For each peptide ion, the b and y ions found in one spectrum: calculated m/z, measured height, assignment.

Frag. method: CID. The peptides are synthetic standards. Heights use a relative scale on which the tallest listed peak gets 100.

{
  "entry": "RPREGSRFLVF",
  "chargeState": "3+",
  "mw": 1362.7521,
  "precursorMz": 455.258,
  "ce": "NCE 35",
  "msms": {"166.0863": [71, "y1"], "205.6348": [15, "b3²⁺"], "254.1611": [12, "b2"], "265.1547": [11, "y2"], "270.1561": [18, "b4²⁺"], "298.6668": [2, "b5²⁺"], "341.2078": [1, "y5²⁺"], "342.1828": [4, "b6²⁺"], "378.2387": [2, "y3"], "410.2623": [4, "b3"], "413.2345": [3, "y7²⁺"], "420.2334": [12, "b7²⁺"], "477.7558": [1, "y8²⁺"], "493.7676": [1, "b8²⁺"], "525.3071": [2, "y4"], "550.3096": [26, "b9²⁺"], "596.3263": [4, "b5"], "599.8438": [32, "b10²⁺"], "604.3328": [100, "y10²⁺"], "681.4083": [2, "y5"], "683.3583": [1, "b6"], "768.4403": [2, "y6"], "825.4617": [17, "y7"], "954.5043": [10, "y8"], "1110.6055": [1, "y9"]}
}

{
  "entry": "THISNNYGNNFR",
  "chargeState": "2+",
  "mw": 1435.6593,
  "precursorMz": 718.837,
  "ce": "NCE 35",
  "msms": {"239.1139": [31, "b2"], "322.1874": [3, "y2"], "334.1616": [5, "b6²⁺"], "352.1979": [37, "b3"], "415.6932": [1, "b7²⁺"], "436.2303": [4, "y3"], "439.2299": [5, "b4"], "444.2039": [1, "b8²⁺"], "499.7256": [1, "y8²⁺"], "501.2254": [1, "b9²⁺"], "543.2416": [1, "y9²⁺"], "550.2732": [31, "y4"], "553.2729": [6, "b5"], "558.2469": [18, "b10²⁺"], "607.2947": [24, "y5"], "631.7811": [1, "b11²⁺"], "667.3158": [11, "b6"], "668.3130": [21, "y11²⁺"], "770.3580": [16, "y6"], "830.3792": [14, "b7"], "884.4009": [16, "y7"], "887.4006": [2, "b8"], "998.4438": [20, "y8"], "1001.4435": [4, "b9"], "1085.4760": [100, "y9"], "1115.4865": [3, "b10"], "1198.5599": [76, "y10"], "1262.5549": [4, "b11"]}
}

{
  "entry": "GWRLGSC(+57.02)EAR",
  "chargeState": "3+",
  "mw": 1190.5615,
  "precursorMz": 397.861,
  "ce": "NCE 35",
  "msms": {"175.1190": [4, "y1"], "188.1030": [1, "y3²⁺"], "200.6082": [2, "b3²⁺"], "244.1080": [21, "b2"], "246.1561": [17, "y2"], "257.1502": [1, "b4²⁺"], "268.1183": [12, "y4²⁺"], "285.6610": [4, "b5²⁺"], "311.6343": [11, "y5²⁺"], "329.1770": [12, "b6²⁺"], "340.1451": [5, "y6²⁺"], "375.1987": [38, "y3"], "400.2092": [1, "b3"], "409.1923": [8, "b7²⁺"], "473.7136": [16, "b8²⁺"], "474.7376": [100, "y8²⁺"], "509.2322": [12, "b9²⁺"], "513.2932": [5, "b4"], "535.2293": [16, "y4"], "567.7773": [4, "y9²⁺"], "570.3147": [6, "b5"], "622.2614": [8, "y5"], "657.3467": [5, "b6"], "679.2828": [4, "y6"], "792.3669": [1, "y7"], "817.3774": [1, "b7"]}
}

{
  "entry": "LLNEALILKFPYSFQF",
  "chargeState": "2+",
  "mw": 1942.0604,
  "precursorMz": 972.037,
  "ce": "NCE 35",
  "msms": {"294.1448": [3, "y2"], "341.2183": [2, "b3"], "441.2133": [6, "y3"], "470.2609": [4, "b4"], "528.2453": [6, "y4"], "532.2660": [1, "y8²⁺"], "541.2980": [7, "b5"], "578.3604": [2, "b10²⁺"], "645.3501": [5, "y10²⁺"], "654.3821": [29, "b6"], "691.3086": [5, "y5"], "701.8921": [2, "y11²⁺"], "708.4185": [4, "b12²⁺"], "737.4106": [3, "y12²⁺"], "767.4662": [47, "b7"], "788.3614": [86, "y6"], "825.4687": [5, "b14²⁺"], "858.9534": [27, "y14²⁺"], "880.5502": [63, "b8"], "889.4980": [48, "b15²⁺"], "915.4955": [35, "y15²⁺"], "935.4298": [100, "y7"], "1008.6452": [23, "b9"], "1063.5248": [84, "y8"], "1155.7136": [74, "b10"], "1176.6088": [68, "y9"], "1252.7664": [6, "b11"], "1289.6929": [31, "y10"], "1402.7770": [8, "y11"], "1415.8297": [14, "b12"], "1473.8141": [3, "y12"], "1502.8617": [13, "b13"], "1602.8567": [2, "y13"], "1649.9302": [15, "b14"], "1716.8995": [2, "y14"], "1777.9888": [1, "b15"]}
}